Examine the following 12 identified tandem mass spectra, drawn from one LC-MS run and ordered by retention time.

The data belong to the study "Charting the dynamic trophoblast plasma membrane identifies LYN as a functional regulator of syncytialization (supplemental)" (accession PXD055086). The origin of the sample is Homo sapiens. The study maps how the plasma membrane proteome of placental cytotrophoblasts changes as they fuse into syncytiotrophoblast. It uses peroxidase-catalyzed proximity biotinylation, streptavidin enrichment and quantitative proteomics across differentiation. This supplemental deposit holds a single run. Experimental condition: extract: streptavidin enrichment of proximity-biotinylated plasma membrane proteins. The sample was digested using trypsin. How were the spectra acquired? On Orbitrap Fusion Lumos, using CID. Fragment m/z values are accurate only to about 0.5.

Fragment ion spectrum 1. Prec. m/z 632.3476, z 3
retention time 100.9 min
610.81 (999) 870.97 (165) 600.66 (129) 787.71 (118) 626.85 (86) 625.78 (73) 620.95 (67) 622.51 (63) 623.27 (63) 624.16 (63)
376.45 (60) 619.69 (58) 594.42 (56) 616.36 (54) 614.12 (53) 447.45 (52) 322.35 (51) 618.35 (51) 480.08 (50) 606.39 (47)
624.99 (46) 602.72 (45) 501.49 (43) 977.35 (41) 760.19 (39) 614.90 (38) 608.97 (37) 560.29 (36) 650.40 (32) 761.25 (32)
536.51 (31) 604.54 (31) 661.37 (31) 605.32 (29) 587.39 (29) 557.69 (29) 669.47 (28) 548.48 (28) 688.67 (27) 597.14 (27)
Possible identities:
- [TMT6plex]-DK[TMT6plex]VAELENSEFR (confidence 90%)
Matched intensity: 6%
Peaks accounted for:
610.81 (999)(none) 870.97 (165)(none) 600.66 (129)(none) 787.71 (118)(b10^2) 626.85 (86)(none) 625.78 (73)(none) 620.95 (67)(none) 622.51 (63)(b7^2) 623.27 (63)(none) 624.16 (63)(none)
376.45 (60)(none) 619.69 (58)(none) 594.42 (56)(none) 616.36 (54)(none) 614.12 (53)(none) 447.45 (52)(none) 322.35 (51)(none) 618.35 (51)(none) 480.08 (50)(none) 606.39 (47)(none)
624.99 (46)(none) 602.72 (45)(none) 501.49 (43)(none) 977.35 (41)(none) 760.19 (39)(none) 614.90 (38)(none) 608.97 (37)(none) 560.29 (36)(none) 650.40 (32)(none) 761.25 (32)(none)
536.51 (31)(none) 604.54 (31)(none) 661.37 (31)(none) 605.32 (29)(none) 587.39 (29)(none) 557.69 (29)(none) 669.47 (28)(none) 548.48 (28)(none) 688.67 (27)(none) 597.14 (27)(none)

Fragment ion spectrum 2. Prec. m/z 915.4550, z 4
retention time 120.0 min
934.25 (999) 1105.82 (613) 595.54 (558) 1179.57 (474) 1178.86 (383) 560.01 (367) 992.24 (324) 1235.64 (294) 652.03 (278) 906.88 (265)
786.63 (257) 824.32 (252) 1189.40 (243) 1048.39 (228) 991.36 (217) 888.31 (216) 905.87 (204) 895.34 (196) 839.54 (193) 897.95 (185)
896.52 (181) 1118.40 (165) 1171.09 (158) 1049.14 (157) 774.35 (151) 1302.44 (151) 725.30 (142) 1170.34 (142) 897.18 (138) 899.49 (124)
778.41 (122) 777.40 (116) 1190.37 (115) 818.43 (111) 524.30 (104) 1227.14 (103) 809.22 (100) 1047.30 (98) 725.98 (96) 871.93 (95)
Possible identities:
- [TMT6plex]-GAESAESADAAIM[Oxidation]NNDPNFTETIDESK[TMT6plex]K[TMT6plex] (confidence 90%)
Matched intensity: 53%
Peaks accounted for:
934.25 (999)(y12^2) 1105.82 (613)(y15^2) 595.54 (558)(b11^2) 1179.57 (474)(y16^2) 1178.86 (383)(none) 560.01 (367)(none) 992.24 (324)(none) 1235.64 (294)(y17^2) 652.03 (278)(none) 906.88 (265)(none)
786.63 (257)(y16^3) 824.32 (252)(y17^3) 1189.40 (243)(b11) 1048.39 (228)(y14^2) 991.36 (217)(none) 888.31 (216)(none) 905.87 (204)(none) 895.34 (196)(none) 839.54 (193)(b15^2) 897.95 (185)(none)
896.52 (181)(none) 1118.40 (165)(b10) 1171.09 (158)(none) 1049.14 (157)(none) 774.35 (151)(b6) 1302.44 (151)(b12) 725.30 (142)(none) 1170.34 (142)(none) 897.18 (138)(b16^2) 899.49 (124)(none)
778.41 (122)(none) 777.40 (116)(none) 1190.37 (115)(b11 13C) 818.43 (111)(none) 524.30 (104)(none) 1227.14 (103)(none) 809.22 (100)(none) 1047.30 (98)(b9) 725.98 (96)(none) 871.93 (95)(none)

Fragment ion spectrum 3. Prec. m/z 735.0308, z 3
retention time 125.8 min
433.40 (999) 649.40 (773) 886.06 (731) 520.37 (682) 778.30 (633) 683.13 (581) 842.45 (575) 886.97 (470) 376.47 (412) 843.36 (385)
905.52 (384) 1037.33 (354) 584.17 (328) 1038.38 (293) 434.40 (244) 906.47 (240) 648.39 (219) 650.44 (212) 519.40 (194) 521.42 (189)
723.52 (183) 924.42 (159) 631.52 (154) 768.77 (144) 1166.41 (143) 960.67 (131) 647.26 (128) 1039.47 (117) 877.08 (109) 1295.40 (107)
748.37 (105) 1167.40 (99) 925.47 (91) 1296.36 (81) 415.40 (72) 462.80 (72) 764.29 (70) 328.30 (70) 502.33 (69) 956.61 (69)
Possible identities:
- [TMT6plex]-SC[Carbamidomethyl]YGNLIEEC[Carbamidomethyl]VESGK[TMT6plex] (confidence 99%)
Matched intensity: 74%
Peaks accounted for:
433.40 (999)(y2) 649.40 (773)(y4) 886.06 (731)(b13^2) 520.37 (682)(y3) 778.30 (633)(b11^2) 683.13 (581)(none) 842.45 (575)(b12^2) 886.97 (470)(none) 376.47 (412)(y1) 843.36 (385)(none)
905.52 (384)(b14-H2O^2) 1037.33 (354)(y7 or b7) 584.17 (328)(y8^2 or b8^2) 1038.38 (293)(none) 434.40 (244)(y2 13C) 906.47 (240)(none) 648.39 (219)(b9^2) 650.44 (212)(y4 13C) 519.40 (194)(y7^2 or b7^2) 521.42 (189)(y3 13C)
723.52 (183)(none) 924.42 (159)(b6) 631.52 (154)(y9-H2O^2 or y4-H2O) 768.77 (144)(b11-H2O^2) 1166.41 (143)(y8 or b8) 960.67 (131)(none) 647.26 (128)(none) 1039.47 (117)(none) 877.08 (109)(b13-H2O^2) 1295.40 (107)(b9)
748.37 (105)(y5) 1167.40 (99)(none) 925.47 (91)(b6 13C) 1296.36 (81)(b9 13C) 415.40 (72)(y2-H2O) 462.80 (72)(b6^2) 764.29 (70)(none) 328.30 (70)(none) 502.33 (69)(y3-H2O) 956.61 (69)(none)

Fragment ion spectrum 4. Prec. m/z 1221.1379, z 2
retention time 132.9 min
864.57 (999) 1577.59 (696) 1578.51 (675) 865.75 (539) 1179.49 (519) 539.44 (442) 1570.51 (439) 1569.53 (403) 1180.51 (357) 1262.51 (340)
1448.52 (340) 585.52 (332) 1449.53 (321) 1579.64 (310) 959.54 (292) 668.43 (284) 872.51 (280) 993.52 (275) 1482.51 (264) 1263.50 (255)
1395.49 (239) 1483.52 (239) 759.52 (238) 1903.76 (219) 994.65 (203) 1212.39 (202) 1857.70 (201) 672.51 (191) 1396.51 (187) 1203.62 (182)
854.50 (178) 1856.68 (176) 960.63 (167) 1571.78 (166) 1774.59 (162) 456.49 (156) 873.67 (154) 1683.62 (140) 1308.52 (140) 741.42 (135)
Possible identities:
- [TMT6plex]-LLESSLSSSEGEEPVEYK[TMT6plex] (confidence 99%)
Matched intensity: 87%
Peaks accounted for:
864.57 (999)(y5) 1577.59 (696)(b13) 1578.51 (675)(b13 13C) 865.75 (539)(y5 13C) 1179.49 (519)(y8) 539.44 (442)(y2) 1570.51 (439)(none) 1569.53 (403)(y12) 1180.51 (357)(y8 13C) 1262.51 (340)(b10)
1448.52 (340)(b12) 585.52 (332)(b3) 1449.53 (321)(b12 13C) 1579.64 (310)(none) 959.54 (292)(b7) 668.43 (284)(y3) 872.51 (280)(b6) 993.52 (275)(y6) 1482.51 (264)(y11) 1263.50 (255)(b10 13C)
1395.49 (239)(y10) 1483.52 (239)(y11 13C) 759.52 (238)(b5) 1903.76 (219)(none) 994.65 (203)(y6 13C) 1212.39 (202)(p-H2O^2) 1857.70 (201)(y15 13C) 672.51 (191)(b4) 1396.51 (187)(y10 13C) 1203.62 (182)(none)
854.50 (178)(b6-H2O) 1856.68 (176)(y15) 960.63 (167)(b7 13C) 1571.78 (166)(none) 1774.59 (162)(none) 456.49 (156)(b2) 873.67 (154)(b6 13C) 1683.62 (140)(none) 1308.52 (140)(y9) 741.42 (135)(b5-H2O)

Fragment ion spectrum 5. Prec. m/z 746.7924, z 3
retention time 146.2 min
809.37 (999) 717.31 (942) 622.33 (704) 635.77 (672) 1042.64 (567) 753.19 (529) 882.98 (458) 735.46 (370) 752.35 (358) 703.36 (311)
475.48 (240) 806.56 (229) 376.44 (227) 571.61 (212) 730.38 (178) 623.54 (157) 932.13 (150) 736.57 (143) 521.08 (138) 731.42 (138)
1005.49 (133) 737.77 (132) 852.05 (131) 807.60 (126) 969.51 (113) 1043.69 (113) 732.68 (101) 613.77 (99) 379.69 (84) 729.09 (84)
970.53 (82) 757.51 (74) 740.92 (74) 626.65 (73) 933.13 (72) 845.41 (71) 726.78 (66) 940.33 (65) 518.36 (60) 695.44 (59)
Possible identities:
- [TMT6plex]-GLK[TMT6plex]PWTQYAIFVK[TMT6plex] (confidence 99%)
Matched intensity: 69%
Peaks accounted for:
809.37 (999)(b10^2) 717.31 (942)(b8^2) 622.33 (704)(y3) 635.77 (672)(b7^2) 1042.64 (567)(none) 753.19 (529)(none) 882.98 (458)(b11^2) 735.46 (370)(y4) 752.35 (358)(b9^2) 703.36 (311)(none)
475.48 (240)(y2) 806.56 (229)(y5) 376.44 (227)(y1) 571.61 (212)(b6^2) 730.38 (178)(none) 623.54 (157)(none) 932.13 (150)(b12^2) 736.57 (143)(y4 13C) 521.08 (138)(b5^2) 731.42 (138)(none)
1005.49 (133)(none) 737.77 (132)(none) 852.05 (131)(none) 807.60 (126)(y5 13C) 969.51 (113)(y6) 1043.69 (113)(none) 732.68 (101)(none) 613.77 (99)(y11^3) 379.69 (84)(b3^2) 729.09 (84)(none)
970.53 (82)(y6 13C) 757.51 (74)(b3) 740.92 (74)(p-H2O^3) 626.65 (73)(b7-H2O^2) 933.13 (72)(none) 845.41 (71)(none) 726.78 (66)(none) 940.33 (65)(none) 518.36 (60)(none) 695.44 (59)(none)

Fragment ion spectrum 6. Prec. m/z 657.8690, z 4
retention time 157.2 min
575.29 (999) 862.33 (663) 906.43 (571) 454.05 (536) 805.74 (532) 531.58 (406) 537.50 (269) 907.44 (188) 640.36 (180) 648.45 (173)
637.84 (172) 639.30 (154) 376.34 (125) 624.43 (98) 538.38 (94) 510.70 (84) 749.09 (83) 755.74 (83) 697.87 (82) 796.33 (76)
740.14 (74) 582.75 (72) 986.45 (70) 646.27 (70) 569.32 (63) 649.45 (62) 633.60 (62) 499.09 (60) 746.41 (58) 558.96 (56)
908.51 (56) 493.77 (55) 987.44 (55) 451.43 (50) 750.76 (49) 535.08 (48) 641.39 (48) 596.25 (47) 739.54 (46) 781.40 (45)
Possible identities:
- [TMT6plex]-HNTDAGLLTTVGSLLPGITYSLR (confidence 90%)
Matched intensity: 42%
Peaks accounted for:
575.29 (999)(none) 862.33 (663)(b15^2) 906.43 (571)(y8) 454.05 (536)(y8^2) 805.74 (532)(b14^2) 531.58 (406)(none) 537.50 (269)(none) 907.44 (188)(y8 13C) 640.36 (180)(none) 648.45 (173)(none)
637.84 (172)(none) 639.30 (154)(y5) 376.34 (125)(none) 624.43 (98)(none) 538.38 (94)(none) 510.70 (84)(y9^2) 749.09 (83)(b13^2) 755.74 (83)(none) 697.87 (82)(none) 796.33 (76)(none)
740.14 (74)(none) 582.75 (72)(none) 986.45 (70)(none) 646.27 (70)(none) 569.32 (63)(none) 649.45 (62)(none) 633.60 (62)(none) 499.09 (60)(none) 746.41 (58)(none) 558.96 (56)(none)
908.51 (56)(none) 493.77 (55)(none) 987.44 (55)(none) 451.43 (50)(none) 750.76 (49)(none) 535.08 (48)(none) 641.39 (48)(none) 596.25 (47)(none) 739.54 (46)(none) 781.40 (45)(none)

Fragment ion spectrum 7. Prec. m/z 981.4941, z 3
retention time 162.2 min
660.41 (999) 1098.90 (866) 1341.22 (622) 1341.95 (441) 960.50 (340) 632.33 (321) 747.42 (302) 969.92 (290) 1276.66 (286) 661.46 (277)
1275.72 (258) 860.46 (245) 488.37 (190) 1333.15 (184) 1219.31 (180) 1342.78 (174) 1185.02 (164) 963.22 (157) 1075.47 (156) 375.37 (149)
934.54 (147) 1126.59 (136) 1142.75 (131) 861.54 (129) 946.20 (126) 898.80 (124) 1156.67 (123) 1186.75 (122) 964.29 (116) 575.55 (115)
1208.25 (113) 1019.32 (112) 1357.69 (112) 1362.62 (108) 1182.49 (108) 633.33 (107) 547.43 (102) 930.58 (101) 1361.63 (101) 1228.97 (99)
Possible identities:
- [TMT6plex]-GLM[Oxidation]LPPPPALEDDM[Oxidation]ESQLDGSLISR (confidence 90%)
Matched intensity: 58%
Peaks accounted for:
660.41 (999)(b4) 1098.90 (866)(b18^2) 1341.22 (622)(b23^2) 1341.95 (441)(none) 960.50 (340)(none) 632.33 (321)(y6) 747.42 (302)(y7) 969.92 (290)(none) 1276.66 (286)(none) 661.46 (277)(b4 13C)
1275.72 (258)(b22-H2O^2) 860.46 (245)(y8) 488.37 (190)(y4) 1333.15 (184)(none) 1219.31 (180)(b21-H2O^2) 1342.78 (174)(none) 1185.02 (164)(b20^2) 963.22 (157)(none) 1075.47 (156)(y10) 375.37 (149)(y3)
934.54 (147)(b15^2) 1126.59 (136)(none) 1142.75 (131)(none) 861.54 (129)(y8 13C) 946.20 (126)(none) 898.80 (124)(none) 1156.67 (123)(none) 1186.75 (122)(none) 964.29 (116)(none) 575.55 (115)(none)
1208.25 (113)(none) 1019.32 (112)(none) 1357.69 (112)(none) 1362.62 (108)(none) 1182.49 (108)(none) 633.33 (107)(y6 13C) 547.43 (102)(b3) 930.58 (101)(none) 1361.63 (101)(none) 1228.97 (99)(none)

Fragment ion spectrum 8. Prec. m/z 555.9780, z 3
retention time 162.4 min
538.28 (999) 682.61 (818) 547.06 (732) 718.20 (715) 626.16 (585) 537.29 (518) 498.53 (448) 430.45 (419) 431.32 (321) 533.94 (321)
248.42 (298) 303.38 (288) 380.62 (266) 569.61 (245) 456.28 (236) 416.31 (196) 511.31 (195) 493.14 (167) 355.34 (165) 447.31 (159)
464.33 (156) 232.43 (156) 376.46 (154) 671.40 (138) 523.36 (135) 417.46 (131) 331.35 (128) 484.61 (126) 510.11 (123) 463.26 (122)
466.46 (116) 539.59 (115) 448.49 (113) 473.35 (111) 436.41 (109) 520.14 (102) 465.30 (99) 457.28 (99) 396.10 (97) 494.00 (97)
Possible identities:
- [TMT6plex]-SFEGM[Oxidation]VVAALLAGR (confidence 90%)
Matched intensity: 45%
Peaks accounted for:
538.28 (999)(none) 682.61 (818)(b11^2) 547.06 (732)(none) 718.20 (715)(b12^2) 626.16 (585)(b10^2) 537.29 (518)(y11^2) 498.53 (448)(b7^2) 430.45 (419)(none) 431.32 (321)(none) 533.94 (321)(b8^2)
248.42 (298)(none) 303.38 (288)(y3) 380.62 (266)(none) 569.61 (245)(b9^2) 456.28 (236)(none) 416.31 (196)(y4) 511.31 (195)(y5-H2O) 493.14 (167)(none) 355.34 (165)(none) 447.31 (159)(none)
464.33 (156)(b2) 232.43 (156)(none) 376.46 (154)(none) 671.40 (138)(y7) 523.36 (135)(none) 417.46 (131)(none) 331.35 (128)(none) 484.61 (126)(none) 510.11 (123)(none) 463.26 (122)(none)
466.46 (116)(none) 539.59 (115)(none) 448.49 (113)(none) 473.35 (111)(none) 436.41 (109)(a2) 520.14 (102)(none) 465.30 (99)(none) 457.28 (99)(none) 396.10 (97)(none) 494.00 (97)(none)

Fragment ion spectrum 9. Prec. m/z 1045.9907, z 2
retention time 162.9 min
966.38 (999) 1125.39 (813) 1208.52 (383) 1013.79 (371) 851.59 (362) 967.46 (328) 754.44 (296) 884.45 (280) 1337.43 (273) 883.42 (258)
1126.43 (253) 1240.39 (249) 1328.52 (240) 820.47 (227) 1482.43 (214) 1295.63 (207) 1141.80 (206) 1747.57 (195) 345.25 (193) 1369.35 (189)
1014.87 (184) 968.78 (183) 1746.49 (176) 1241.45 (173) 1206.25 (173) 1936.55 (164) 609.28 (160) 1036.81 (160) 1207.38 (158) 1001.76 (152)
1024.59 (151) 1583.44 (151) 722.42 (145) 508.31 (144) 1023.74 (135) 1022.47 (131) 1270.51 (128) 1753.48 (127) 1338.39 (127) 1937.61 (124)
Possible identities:
- [TMT6plex]-DYTIEDLEEWTEYR (confidence 99%)
Matched intensity: 66%
Peaks accounted for:
966.38 (999)(b6) 1125.39 (813)(y8) 1208.52 (383)(b8) 1013.79 (371)(none) 851.59 (362)(b5) 967.46 (328)(b6 13C) 754.44 (296)(y5) 884.45 (280)(none) 1337.43 (273)(b9) 883.42 (258)(y6)
1126.43 (253)(y8 13C) 1240.39 (249)(y9) 1328.52 (240)(none) 820.47 (227)(none) 1482.43 (214)(y11) 1295.63 (207)(none) 1141.80 (206)(none) 1747.57 (195)(y13 13C) 345.25 (193)(b1) 1369.35 (189)(y10)
1014.87 (184)(none) 968.78 (183)(none) 1746.49 (176)(y13) 1241.45 (173)(y9 13C) 1206.25 (173)(none) 1936.55 (164)(none) 609.28 (160)(b3) 1036.81 (160)(p-H2O^2) 1207.38 (158)(none) 1001.76 (152)(none)
1024.59 (151)(none) 1583.44 (151)(y12) 722.42 (145)(b4) 508.31 (144)(b2) 1023.74 (135)(none) 1022.47 (131)(none) 1270.51 (128)(none) 1753.48 (127)(b12) 1338.39 (127)(b9 13C) 1937.61 (124)(none)

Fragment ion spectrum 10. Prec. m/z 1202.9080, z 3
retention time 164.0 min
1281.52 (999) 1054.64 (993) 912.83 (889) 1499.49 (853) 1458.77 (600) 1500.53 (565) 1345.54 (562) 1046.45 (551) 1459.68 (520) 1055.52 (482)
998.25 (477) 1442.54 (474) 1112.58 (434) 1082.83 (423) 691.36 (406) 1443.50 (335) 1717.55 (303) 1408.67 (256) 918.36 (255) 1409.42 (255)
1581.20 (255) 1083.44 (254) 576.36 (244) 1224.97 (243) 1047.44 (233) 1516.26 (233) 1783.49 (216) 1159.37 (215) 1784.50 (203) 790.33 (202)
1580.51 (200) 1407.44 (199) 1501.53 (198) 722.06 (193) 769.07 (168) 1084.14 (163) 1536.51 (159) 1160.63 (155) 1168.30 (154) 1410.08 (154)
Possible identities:
- [TMT6plex]-HFIQDTC[Carbamidomethyl]LYEC[Carbamidomethyl]SPNLGPWIQQVDQSWR (confidence 99%)
Matched intensity: 77%
Peaks accounted for:
1281.52 (999)(b19^2) 1054.64 (993)(b15^2) 912.83 (889)(y15^2) 1499.49 (853)(y12) 1458.77 (600)(b22^2) 1500.53 (565)(y12 13C) 1345.54 (562)(y10) 1046.45 (551)(y8) 1459.68 (520)(none) 1055.52 (482)(none)
998.25 (477)(b14^2) 1442.54 (474)(y11) 1112.58 (434)(none) 1082.83 (423)(b16^2) 691.36 (406)(y5) 1443.50 (335)(y11 13C) 1717.55 (303)(none) 1408.67 (256)(none) 918.36 (255)(y7) 1409.42 (255)(b21^2)
1581.20 (255)(none) 1083.44 (254)(none) 576.36 (244)(y4) 1224.97 (243)(b18^2) 1047.44 (233)(y8 13C) 1516.26 (233)(b23^2) 1783.49 (216)(b12) 1159.37 (215)(y9) 1784.50 (203)(b12 13C) 790.33 (202)(y6)
1580.51 (200)(b24^2) 1407.44 (199)(b9) 1501.53 (198)(none) 722.06 (193)(y11^2) 769.07 (168)(b10^2) 1084.14 (163)(none) 1536.51 (159)(b10) 1160.63 (155)(none) 1168.30 (154)(none) 1410.08 (154)(none)

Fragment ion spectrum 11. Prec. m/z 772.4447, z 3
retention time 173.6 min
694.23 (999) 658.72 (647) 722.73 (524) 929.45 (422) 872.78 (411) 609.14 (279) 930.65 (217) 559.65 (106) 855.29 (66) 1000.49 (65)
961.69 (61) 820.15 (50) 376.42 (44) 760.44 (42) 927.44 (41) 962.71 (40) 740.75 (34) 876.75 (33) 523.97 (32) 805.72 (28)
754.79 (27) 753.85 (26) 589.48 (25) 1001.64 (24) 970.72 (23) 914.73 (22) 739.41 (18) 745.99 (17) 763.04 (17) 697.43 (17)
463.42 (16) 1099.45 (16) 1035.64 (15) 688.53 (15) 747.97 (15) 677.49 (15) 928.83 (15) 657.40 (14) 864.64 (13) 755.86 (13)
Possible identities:
- [TMT6plex]-LAAEGYLVAVVAGPSVTLEAR (confidence 90%)
Matched intensity: 84%
Peaks accounted for:
694.23 (999)(b12^2) 658.72 (647)(b11^2) 722.73 (524)(b13^2) 929.45 (422)(y9) 872.78 (411)(y8) 609.14 (279)(b10^2) 930.65 (217)(y9 13C) 559.65 (106)(b9^2) 855.29 (66)(none) 1000.49 (65)(y10)
961.69 (61)(none) 820.15 (50)(none) 376.42 (44)(none) 760.44 (42)(none) 927.44 (41)(none) 962.71 (40)(none) 740.75 (34)(none) 876.75 (33)(none) 523.97 (32)(none) 805.72 (28)(b15-H2O^2)
754.79 (27)(none) 753.85 (26)(none) 589.48 (25)(y5) 1001.64 (24)(y10 13C) 970.72 (23)(none) 914.73 (22)(b17^2) 739.41 (18)(none) 745.99 (17)(none) 763.04 (17)(none) 697.43 (17)(none)
463.42 (16)(none) 1099.45 (16)(none) 1035.64 (15)(none) 688.53 (15)(none) 747.97 (15)(none) 677.49 (15)(none) 928.83 (15)(none) 657.40 (14)(none) 864.64 (13)(none) 755.86 (13)(none)

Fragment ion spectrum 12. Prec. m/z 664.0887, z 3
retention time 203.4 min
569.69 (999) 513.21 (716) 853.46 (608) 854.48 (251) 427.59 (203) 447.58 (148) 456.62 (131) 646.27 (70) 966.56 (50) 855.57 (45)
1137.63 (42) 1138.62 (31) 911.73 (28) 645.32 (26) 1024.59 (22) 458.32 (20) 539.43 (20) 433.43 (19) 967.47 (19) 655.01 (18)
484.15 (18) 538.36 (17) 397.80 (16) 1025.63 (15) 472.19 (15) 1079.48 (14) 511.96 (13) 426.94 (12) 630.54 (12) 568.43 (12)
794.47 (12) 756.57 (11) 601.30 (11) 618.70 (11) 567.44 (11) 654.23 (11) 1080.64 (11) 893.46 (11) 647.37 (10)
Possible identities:
- [TMT6plex]-GVLVLTVLLPPEELLR (confidence 90%)
Matched intensity: 88%
Peaks accounted for:
569.69 (999)(b9^2) 513.21 (716)(b8^2) 853.46 (608)(y7) 854.48 (251)(y7 13C) 427.59 (203)(y7^2) 447.58 (148)(b7-H2O^2) 456.62 (131)(b7^2) 646.27 (70)(none) 966.56 (50)(y8) 855.57 (45)(none)
1137.63 (42)(b9) 1138.62 (31)(b9 13C) 911.73 (28)(b7) 645.32 (26)(none) 1024.59 (22)(b8) 458.32 (20)(none) 539.43 (20)(none) 433.43 (19)(none) 967.47 (19)(y8 13C) 655.01 (18)(none)
484.15 (18)(none) 538.36 (17)(none) 397.80 (16)(none) 1025.63 (15)(b8 13C) 472.19 (15)(none) 1079.48 (14)(none) 511.96 (13)(none) 426.94 (12)(none) 630.54 (12)(none) 568.43 (12)(none)
794.47 (12)(none) 756.57 (11)(none) 601.30 (11)(none) 618.70 (11)(none) 567.44 (11)(none) 654.23 (11)(none) 1080.64 (11)(none) 893.46 (11)(none) 647.37 (10)(none)